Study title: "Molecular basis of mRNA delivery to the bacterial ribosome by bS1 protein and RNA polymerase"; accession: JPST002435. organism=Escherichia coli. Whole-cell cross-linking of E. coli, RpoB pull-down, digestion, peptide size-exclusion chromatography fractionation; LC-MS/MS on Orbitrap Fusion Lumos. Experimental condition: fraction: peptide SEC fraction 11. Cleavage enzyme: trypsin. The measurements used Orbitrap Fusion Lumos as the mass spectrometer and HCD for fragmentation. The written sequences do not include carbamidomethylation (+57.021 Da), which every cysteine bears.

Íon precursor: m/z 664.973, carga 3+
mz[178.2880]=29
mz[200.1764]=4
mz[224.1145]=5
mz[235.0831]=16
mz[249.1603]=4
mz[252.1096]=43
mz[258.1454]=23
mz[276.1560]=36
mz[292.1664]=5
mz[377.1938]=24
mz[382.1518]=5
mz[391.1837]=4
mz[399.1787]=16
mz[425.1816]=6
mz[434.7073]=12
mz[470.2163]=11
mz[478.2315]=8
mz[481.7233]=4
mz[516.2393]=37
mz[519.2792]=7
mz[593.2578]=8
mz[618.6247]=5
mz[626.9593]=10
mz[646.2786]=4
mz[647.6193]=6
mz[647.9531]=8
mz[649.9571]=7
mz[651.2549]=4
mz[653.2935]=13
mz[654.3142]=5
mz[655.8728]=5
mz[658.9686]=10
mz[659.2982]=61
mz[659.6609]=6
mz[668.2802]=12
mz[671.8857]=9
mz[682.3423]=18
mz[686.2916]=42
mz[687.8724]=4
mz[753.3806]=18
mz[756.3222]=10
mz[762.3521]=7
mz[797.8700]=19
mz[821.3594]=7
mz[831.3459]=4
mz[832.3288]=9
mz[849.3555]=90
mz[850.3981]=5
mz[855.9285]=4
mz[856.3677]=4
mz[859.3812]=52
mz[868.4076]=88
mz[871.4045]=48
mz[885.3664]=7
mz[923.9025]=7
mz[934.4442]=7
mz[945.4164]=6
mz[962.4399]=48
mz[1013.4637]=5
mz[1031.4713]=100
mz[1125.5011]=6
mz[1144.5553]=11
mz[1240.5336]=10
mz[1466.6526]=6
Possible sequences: {"NHFASEYIYN(+0.98)AYKDEK": "99%"}
Modified residues: deamidation on N10
Elemental formula: C91H125N21O30
Intensity explained: 87%
Bonds covered: 14 of 15
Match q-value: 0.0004
Peak labels:
* 224.1145 = a2
* 235.0831 = b2-NH3
* 252.1096 = b2
* 258.1454 = y2-H2O
* 276.1560 = y2
* 292.1664 = internal YK
* 377.1938 = y6^2
* 382.1518 = b3-NH3
* 391.1837 = y3
* 399.1787 = b3
* 425.1816 = b7^2
* 434.7073 = y7^2
* 470.2163 = b4
* 478.2315 = internal N(+0.98)AYK
* 481.7233 = b8^2
* 516.2393 = y8^2
* 519.2792 = y4
* 626.9593 = y15^3
* 654.3142 = y10^2
* 658.9686 = p-H2O^3
* 659.2982 = p-NH3^3
* 668.2802 = b6-H2O
* 682.3423 = y5
* 686.2916 = b6
* 753.3806 = y6
* 762.3521 = y12^2
* 797.8700 = y13^2
* 821.3594 = a7
* 831.3459 = b7-H2O
* 832.3288 = b7-NH3
* 849.3555 = b7
* 850.3981 = y7-H2O
* 859.3812 = b14^2
* 868.4076 = y7
* 871.4045 = y14^2
* 923.9025 = b15^2
* 934.4442 = a8
* 945.4164 = b8-NH3
* 962.4399 = b8
* 1013.4637 = y8-H2O
* 1031.4713 = y8
* 1125.5011 = b9
* 1144.5553 = y9
* 1240.5336 = b10